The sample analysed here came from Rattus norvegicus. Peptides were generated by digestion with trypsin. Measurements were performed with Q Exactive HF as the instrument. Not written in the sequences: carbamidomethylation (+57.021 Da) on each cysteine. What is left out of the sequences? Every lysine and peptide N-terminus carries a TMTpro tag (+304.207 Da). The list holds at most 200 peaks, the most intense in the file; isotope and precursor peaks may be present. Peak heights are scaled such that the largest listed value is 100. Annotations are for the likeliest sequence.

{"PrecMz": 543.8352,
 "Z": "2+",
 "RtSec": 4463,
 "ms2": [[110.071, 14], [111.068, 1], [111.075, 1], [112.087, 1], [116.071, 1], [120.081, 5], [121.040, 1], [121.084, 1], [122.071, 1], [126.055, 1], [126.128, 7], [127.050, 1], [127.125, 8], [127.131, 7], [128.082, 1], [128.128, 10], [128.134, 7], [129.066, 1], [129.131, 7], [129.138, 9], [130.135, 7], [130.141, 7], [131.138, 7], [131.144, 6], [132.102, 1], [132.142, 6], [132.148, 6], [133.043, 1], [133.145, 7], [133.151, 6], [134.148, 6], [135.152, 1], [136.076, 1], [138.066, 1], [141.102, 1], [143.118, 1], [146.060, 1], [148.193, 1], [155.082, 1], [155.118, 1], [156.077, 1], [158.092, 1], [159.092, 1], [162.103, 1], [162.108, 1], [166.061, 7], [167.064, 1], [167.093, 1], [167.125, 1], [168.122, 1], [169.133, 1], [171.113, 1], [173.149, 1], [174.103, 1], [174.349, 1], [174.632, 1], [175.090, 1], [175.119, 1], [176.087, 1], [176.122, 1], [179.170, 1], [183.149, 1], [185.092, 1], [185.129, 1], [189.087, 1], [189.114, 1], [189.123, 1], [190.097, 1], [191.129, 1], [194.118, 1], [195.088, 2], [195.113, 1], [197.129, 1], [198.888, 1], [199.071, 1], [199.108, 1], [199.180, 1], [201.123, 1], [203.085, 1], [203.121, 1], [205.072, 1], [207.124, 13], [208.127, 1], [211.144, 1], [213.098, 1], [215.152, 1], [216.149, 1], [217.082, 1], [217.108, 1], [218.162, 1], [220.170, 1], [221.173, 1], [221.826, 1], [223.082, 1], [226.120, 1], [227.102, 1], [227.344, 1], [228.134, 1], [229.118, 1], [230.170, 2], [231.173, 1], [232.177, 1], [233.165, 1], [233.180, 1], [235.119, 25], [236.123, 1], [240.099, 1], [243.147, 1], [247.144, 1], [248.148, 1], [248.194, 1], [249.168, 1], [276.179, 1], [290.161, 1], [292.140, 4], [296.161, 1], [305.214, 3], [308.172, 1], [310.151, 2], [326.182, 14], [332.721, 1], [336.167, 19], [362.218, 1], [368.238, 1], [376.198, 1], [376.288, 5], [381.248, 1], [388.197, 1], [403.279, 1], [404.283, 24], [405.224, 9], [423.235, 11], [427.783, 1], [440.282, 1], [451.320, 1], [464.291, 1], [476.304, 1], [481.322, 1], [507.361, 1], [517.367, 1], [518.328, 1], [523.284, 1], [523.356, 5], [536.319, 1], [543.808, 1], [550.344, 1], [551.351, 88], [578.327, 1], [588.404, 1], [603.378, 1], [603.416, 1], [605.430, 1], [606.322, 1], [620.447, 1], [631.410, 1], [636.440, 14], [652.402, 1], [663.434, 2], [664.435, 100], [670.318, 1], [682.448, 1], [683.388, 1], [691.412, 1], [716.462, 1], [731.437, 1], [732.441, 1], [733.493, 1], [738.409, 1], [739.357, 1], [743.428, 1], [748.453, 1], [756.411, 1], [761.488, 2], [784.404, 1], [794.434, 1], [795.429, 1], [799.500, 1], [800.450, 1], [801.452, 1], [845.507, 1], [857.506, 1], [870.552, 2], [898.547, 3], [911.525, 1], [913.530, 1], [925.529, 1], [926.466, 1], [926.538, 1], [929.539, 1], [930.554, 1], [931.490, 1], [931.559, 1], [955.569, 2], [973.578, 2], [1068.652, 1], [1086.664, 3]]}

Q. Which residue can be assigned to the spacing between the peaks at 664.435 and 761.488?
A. Spacing 97.053 -> proline (P), residue mass 97.053.

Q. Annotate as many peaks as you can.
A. immonium H 110.071, immonium H isotope 111.075, immonium F 120.081, immonium F isotope 121.084, tag reporter 126.128, tag reporter 127.125, tag reporter 127.131, tag reporter 128.128, tag reporter 128.134, tag reporter 129.131, tag reporter 129.138, tag reporter 130.135, tag reporter 130.141, tag reporter 131.138, tag reporter 131.144, tag reporter 132.142, tag reporter 132.148, tag reporter 133.145, tag reporter 133.151, tag reporter 134.148, tag reporter 135.152, internal HG-CO 167.093, y2-H2O 171.113, internal IP-CO 183.149, y2 189.123, internal HG 195.088, internal PH-CO 207.124, internal PH-CO isotope 208.127, internal IP 211.144, internal PH 235.119, internal PH isotope 236.123, internal PHG 292.140, whole tag 305.214, y3-H2O 308.172, y3 326.182, a1 376.288, b1 404.283, y4-H2O 405.224, y4 423.235, a2 523.356, y5 536.319, b2 551.351, a3 636.440, b3 664.435, y6 683.388, a4 733.493, b4 761.488, a5 870.552, b5 898.547, b6 955.569, precursor 1086.664

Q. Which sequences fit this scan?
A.
#1 VFIPHGL [99%]

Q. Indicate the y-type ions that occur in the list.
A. y2, y3, y4, y5 and y6.

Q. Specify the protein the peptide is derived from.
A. Hypoxanthine-guanine phosphoribosyltransferase (Hprt1, P27605), residues 35 to 41.

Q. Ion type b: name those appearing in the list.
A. b1, b2, b3, b4, b5 and b6.

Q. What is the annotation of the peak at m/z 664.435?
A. m/z 664.435 is b3: the first 3 residues (VFI), charge 1+.